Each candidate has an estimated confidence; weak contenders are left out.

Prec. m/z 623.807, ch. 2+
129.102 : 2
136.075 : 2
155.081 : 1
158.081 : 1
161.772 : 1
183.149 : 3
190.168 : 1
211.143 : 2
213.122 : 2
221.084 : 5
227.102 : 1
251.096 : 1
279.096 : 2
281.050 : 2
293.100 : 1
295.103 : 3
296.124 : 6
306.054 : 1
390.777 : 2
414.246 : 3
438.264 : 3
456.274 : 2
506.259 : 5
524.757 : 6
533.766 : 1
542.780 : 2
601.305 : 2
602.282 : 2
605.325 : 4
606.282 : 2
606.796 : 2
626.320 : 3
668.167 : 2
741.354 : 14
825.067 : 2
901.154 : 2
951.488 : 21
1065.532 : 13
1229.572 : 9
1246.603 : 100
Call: REKPDDPLNY
Probability correct: 0.99
Alternatives: none found
Elemental formula: C54H83N15O19
Theoretical neutral mass: 1245.5990 Da
Intensity explained: 73%
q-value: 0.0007
Protein match: NADH dehydrogenase [ubiquinone] 1 alpha subcomplex subunit 11 (NDUFA11, Q86Y39)
Position in protein: 81-90
Protein's organism: Homo sapiens
Observed mass: 1245.599 Da
Peak assignments: y2 +NY 296.124 | y4 +PL 506.259 | b3 +REK 414.246 | b5 +PD 626.320 | b6 +D 741.354 | b8 +PL 951.488 | b9 +N 1065.532 | y2-NH3 279.096 | b9-NH3²⁺ 524.757 | prec 1246.603 | imm. Y 136.075

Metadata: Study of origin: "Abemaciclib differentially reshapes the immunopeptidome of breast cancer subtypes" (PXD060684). The sample material stems from Homo sapiens. Sample details: strain: CAMA-1; material: cell line; health: breast adenocarcinoma (HR+); treatment: abemaciclib. Keep in mind that nobody digested this sample with a protease before measuring it. Acquisition instrument: LTQ FT.